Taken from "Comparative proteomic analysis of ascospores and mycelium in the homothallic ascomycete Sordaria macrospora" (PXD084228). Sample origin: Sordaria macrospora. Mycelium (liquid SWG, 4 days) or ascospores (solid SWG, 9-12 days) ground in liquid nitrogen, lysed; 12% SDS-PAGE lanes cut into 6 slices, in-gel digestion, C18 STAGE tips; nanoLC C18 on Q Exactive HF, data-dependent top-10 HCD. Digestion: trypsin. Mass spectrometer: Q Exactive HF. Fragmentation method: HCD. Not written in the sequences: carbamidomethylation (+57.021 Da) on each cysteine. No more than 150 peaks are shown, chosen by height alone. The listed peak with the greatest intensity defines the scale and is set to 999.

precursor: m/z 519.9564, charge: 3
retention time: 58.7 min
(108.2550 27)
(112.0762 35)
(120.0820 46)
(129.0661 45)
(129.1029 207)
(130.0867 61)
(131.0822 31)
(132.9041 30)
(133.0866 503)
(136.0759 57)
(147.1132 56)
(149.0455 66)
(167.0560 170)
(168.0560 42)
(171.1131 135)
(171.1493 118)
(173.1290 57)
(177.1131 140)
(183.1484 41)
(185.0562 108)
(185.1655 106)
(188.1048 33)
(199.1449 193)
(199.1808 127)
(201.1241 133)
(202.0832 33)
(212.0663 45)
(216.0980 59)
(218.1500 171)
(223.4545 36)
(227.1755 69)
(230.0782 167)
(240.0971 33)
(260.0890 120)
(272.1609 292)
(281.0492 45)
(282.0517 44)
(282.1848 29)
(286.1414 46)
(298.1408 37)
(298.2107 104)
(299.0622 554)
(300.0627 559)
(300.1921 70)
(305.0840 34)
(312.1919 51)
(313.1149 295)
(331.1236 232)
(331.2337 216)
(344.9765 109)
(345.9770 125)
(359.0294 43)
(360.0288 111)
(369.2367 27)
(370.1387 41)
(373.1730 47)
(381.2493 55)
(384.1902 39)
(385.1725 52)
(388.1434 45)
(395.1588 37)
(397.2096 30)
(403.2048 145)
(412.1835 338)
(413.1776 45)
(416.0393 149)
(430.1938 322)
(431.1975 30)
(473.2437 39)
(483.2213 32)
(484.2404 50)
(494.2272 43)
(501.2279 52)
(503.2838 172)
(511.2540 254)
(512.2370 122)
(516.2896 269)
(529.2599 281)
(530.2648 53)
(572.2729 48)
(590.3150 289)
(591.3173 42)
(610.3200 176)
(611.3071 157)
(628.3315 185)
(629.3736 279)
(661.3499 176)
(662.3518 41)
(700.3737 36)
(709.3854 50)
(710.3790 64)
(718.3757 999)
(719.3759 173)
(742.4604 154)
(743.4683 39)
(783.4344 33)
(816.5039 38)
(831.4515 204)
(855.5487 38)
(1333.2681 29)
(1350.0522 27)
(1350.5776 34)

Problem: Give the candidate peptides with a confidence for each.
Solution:
#1 DNTVVVVLGASGDLAK, 99%

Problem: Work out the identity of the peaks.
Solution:
  718.3757 y8
  412.1835 b4-H2O
  430.1938 b4
  313.1149 b3-H2O
  590.3150 y6
  529.2599 b5
  511.2540 b5-H2O
  331.1236 b3
  331.2337 y3
  129.1029 y1-H2O
  831.4515 y9
  199.1449 internal VV
  628.3315 b6
  610.3200 b6-H2O
  661.3499 y7
  719.3759 y8 iso1
  503.2838 y5
  218.1500 y2
  230.0782 b2
  611.3071 b6-NH3
  171.1131 internal LG
  201.1241 y2-NH3
  512.2370 b5-NH3
  260.0890 internal SGD
  171.1493 internal VV-CO
  298.2107 internal VVV
  300.1921 internal TVV
  710.3790 b7-NH3
  130.0867 y1-NH3
  216.0980 internal NT
  147.1132 y1
  530.2648 b5 iso1
  709.3854 b7-H2O
  373.1730 internal SGDL
  286.1414 internal GDL
  212.0663 b2-H2O
  129.0661 internal GA
  591.3173 y6 iso1
  662.3518 y7 iso1
  188.1048 internal NT-CO
  202.0832 a2
  431.1975 b4 iso1